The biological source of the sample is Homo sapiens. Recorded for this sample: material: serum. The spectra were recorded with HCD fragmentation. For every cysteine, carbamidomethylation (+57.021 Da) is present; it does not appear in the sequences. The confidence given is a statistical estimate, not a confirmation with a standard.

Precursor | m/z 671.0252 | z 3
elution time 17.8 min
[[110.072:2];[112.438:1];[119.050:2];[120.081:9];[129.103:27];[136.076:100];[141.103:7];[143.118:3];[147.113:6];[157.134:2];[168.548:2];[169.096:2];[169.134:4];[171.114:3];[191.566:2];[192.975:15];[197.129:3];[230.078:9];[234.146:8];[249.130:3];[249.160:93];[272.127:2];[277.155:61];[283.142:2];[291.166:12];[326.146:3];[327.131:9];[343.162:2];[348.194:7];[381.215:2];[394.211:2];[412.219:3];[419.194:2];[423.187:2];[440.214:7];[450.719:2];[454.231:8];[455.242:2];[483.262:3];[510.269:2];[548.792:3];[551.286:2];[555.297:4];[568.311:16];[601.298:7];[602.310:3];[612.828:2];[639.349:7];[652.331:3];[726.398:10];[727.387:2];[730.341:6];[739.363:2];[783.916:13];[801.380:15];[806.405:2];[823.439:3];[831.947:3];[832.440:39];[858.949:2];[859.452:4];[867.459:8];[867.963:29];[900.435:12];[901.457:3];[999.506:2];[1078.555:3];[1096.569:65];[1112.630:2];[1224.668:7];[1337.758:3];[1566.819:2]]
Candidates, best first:
1. YLAPN[Deamidated]NLKPVVAEFYGSK [0.90]
2. YLAPNN[Deamidated]LKPVVAEFYGSK [0.05]
Calculated monoisotopic mass: 2010.0462 Da; Error: +3.7 ppm; Matched intensity: 87%; Protein's organism: Homo sapiens; Measured neutral mass: 2010.054 Da; Residues the ladder does not order: Y1-L2
What each peak is under the best match: 136.08: Y immonium, 249.16: a2, 1096.57: y10, 277.16: b2, 832.44: y15(2+), 867.96: y16(2+), 129.10: y1-18, 568.31: int. PN[Deamidated]NLK, 801.38: y7, 783.92: y14(2+), 291.17: y3, 900.44: y8, 726.40: y13(2+), 327.13: int. PN[Deamidated]N, 230.08: int. N[Deamidated]N, 120.08: F immonium, 234.15: y2, 454.23: y4, 440.21: int. PN[Deamidated]NL, 348.19: b3, 1224.67: y11, 141.10: int. AP-28, 601.30: y5, 730.34: y6, 147.11: y1, 555.30: y15(3+), 169.13: int. PV-28, 859.45: y16-17(2+), 171.11: int. VA, 1078.56: y10-18, 197.13: int. PV, 823.44: y15-18(2+), 1337.76: y12, 143.12: int. VA-28, 548.79: y10(2+), 343.16: int. N[Deamidated]NL, 858.95: y16-18(2+), 999.51: y9, 1566.82: y14, 612.83: y11(2+), 450.72: y8(2+), 169.10: int. AP